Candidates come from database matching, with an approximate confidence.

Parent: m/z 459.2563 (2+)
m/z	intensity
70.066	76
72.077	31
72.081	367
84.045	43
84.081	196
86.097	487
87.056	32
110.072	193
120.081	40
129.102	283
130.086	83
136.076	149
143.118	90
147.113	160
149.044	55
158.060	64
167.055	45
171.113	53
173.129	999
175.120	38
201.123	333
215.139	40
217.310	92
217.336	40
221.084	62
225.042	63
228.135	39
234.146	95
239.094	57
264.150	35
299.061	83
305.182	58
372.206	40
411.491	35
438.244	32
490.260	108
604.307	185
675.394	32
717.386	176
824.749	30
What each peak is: 147.113 is y1, 234.146 is y2, 305.182 is y3, 490.260 is y6, 604.307 is y7, 717.386 is y8, 201.123 is b2, 129.102 is y1-H2O, 130.086 is y1-NH3, 173.129 is a2, 228.135 is internal-IN, 84.081 is immonium K-NH3, 86.097 is immonium L/I, 87.056 is immonium N
Interpretation: SIINGGAASK
Confidence in the match: 0.99
Modified residues: none | Elemental formula: C38H68N12O14 | Theoretical neutral mass: 916.4978 Da | Bond coverage: 6 of 9 | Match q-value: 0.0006 | Taxon: Mus musculus

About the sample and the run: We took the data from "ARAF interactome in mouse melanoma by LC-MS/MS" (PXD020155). Species: Mus musculus. Conditions of this sample: strain: NRAS-mutated mouse melanoma cells; material: cultured melanoma cells; medium: HAM F-12 with 10% fetal bovine serum; extract: anti-ARAF immunoprecipitation, on-bead tryptic digest. Digestion: trypsin. Acquisition details: instrument Q Exactive HF-X, fragmentation HCD.